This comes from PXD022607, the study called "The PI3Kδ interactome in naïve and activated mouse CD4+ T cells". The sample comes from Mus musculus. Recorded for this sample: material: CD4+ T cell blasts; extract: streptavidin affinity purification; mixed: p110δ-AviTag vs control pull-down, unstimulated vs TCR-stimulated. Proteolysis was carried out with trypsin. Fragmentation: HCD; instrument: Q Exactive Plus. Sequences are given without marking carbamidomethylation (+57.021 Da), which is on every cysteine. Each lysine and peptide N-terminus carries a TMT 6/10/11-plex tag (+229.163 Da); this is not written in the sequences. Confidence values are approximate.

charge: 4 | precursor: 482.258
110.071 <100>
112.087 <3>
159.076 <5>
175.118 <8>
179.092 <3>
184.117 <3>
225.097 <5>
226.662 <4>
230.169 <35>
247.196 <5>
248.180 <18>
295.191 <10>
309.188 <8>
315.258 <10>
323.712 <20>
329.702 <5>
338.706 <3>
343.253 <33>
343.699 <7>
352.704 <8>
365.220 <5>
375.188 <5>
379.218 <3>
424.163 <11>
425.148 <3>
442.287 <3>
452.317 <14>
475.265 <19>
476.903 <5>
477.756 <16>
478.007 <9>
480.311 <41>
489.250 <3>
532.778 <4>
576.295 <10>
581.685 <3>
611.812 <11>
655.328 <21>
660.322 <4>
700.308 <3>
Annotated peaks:
imm. H	110.071
imm. R-NH3	112.087
internal SA	159.076
y1	175.118
internal HS	225.097
intact tag	230.169
b3++	309.188
a1	315.258
y3++	323.712
b1	343.253
b4-H2O++	343.699
b4++	352.704
b5-H2O++	379.218
a2	452.317
y6++	475.265
precursor-H2O++++	477.756
precursor-NH3++++	478.007
b2	480.311
b7++	489.250
y7++	532.778
y8++	576.295
y9++	611.812
y10++	655.328
Interpretation: LHHSASDTSDKNR, 0.99
Modified residues: only the fixed ones; Elemental formula: C74[13C]8H134N24[15N]2O27; Theoretical neutral mass: 1925.0121 Da; Explained intensity: 81%; Cleavages seen: 9 of 12; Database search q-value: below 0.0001; Observed mass: 1925.003 Da; Order not shown by the fragments: T8-D10, K11-N12